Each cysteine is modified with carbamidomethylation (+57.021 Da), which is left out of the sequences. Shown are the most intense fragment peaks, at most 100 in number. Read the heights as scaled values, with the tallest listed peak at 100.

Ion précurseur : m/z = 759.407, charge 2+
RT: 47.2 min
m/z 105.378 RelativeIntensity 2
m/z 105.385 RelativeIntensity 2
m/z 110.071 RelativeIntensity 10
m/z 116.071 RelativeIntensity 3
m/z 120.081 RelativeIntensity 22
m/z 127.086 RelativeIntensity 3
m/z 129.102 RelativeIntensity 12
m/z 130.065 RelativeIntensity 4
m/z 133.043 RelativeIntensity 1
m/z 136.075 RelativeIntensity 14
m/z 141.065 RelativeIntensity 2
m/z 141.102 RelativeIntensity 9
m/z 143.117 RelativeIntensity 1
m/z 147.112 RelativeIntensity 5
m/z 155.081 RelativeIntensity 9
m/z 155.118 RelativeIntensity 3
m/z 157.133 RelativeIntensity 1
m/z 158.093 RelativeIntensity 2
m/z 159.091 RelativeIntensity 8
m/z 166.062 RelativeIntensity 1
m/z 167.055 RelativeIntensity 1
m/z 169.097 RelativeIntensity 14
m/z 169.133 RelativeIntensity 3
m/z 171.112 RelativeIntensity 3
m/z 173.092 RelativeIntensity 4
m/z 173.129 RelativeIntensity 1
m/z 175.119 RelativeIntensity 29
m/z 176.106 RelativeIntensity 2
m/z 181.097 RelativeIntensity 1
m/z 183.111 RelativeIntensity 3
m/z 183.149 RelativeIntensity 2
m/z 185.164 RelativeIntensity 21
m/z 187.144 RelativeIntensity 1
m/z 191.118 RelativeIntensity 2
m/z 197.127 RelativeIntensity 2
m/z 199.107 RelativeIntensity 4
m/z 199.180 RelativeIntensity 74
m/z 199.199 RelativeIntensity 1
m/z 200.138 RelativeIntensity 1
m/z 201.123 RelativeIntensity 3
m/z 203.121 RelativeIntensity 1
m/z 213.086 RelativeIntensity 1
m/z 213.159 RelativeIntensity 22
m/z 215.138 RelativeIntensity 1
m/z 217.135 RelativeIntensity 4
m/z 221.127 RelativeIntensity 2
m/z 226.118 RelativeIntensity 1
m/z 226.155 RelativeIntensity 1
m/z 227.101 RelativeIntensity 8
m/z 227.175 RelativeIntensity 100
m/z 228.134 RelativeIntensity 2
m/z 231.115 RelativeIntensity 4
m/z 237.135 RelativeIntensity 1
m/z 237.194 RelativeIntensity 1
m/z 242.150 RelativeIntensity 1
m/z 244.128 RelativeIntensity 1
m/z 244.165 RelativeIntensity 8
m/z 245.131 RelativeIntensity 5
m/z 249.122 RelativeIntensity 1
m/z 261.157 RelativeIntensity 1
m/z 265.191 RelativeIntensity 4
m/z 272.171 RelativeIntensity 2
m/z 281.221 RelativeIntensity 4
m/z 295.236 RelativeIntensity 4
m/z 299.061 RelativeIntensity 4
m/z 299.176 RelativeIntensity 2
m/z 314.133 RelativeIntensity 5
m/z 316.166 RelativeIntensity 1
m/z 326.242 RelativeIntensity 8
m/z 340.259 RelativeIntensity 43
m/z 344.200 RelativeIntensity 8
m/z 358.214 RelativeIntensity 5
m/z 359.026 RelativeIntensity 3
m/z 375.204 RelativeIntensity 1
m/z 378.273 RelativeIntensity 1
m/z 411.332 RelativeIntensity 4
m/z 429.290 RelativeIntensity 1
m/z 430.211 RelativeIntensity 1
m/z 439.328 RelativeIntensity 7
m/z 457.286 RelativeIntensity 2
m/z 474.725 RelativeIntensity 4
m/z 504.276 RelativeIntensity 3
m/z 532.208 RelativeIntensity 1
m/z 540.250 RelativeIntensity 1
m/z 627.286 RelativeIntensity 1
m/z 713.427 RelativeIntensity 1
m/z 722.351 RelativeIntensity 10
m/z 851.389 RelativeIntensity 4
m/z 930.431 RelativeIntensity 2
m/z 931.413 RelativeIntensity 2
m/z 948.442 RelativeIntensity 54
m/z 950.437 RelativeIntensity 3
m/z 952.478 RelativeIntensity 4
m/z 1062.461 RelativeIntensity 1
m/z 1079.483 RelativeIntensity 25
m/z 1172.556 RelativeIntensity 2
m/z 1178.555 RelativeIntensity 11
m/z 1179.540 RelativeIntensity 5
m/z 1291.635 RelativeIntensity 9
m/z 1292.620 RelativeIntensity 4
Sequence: LILVMPESMSLER [50%]; else LILVMPESMSIER [50%]
The sequence fits with Ile and with Leu.
What each peak is for the leading candidate:
* 158.093 = y1-NH3
* 173.129 = internal SL-CO
* 175.119 = y1
* 183.111 = internal SL-H2O
* 185.164 = internal LV-CO
* 199.107 = internal PE-CO
* 199.180 = a2
* 201.123 = internal SL
* 203.121 = internal VM-CO
* 213.159 = internal LV
* 227.101 = internal PE
* 227.175 = b2
* 231.115 = internal VM
* 314.133 = internal PES
* 326.242 = internal ILV
* 340.259 = b3
* 344.200 = internal LVM
* 411.332 = a4
* 439.328 = b4
* 457.286 = internal ILVM
* 474.725 = y8(2+)
* 504.276 = y4
* 532.208 = internal PESMS
* 540.250 = y9(2+)
* 722.351 = y6
* 851.389 = y7
* 930.431 = y8-H2O
* 931.413 = y8-NH3
* 948.442 = y8
* 1062.461 = y9-NH3
* 1079.483 = y9
* 1178.555 = y10
* 1291.635 = y11

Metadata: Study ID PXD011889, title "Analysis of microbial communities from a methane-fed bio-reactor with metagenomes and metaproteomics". Conditions of this sample: organism: bioreactor microbial community (Methylocystis, Pseudoxanthomonas, Meiothermus); treatment: methane with selenate as electron acceptor. Proteins were subjected to digestion with trypsin. Acquisition: HCD on Q Exactive Plus.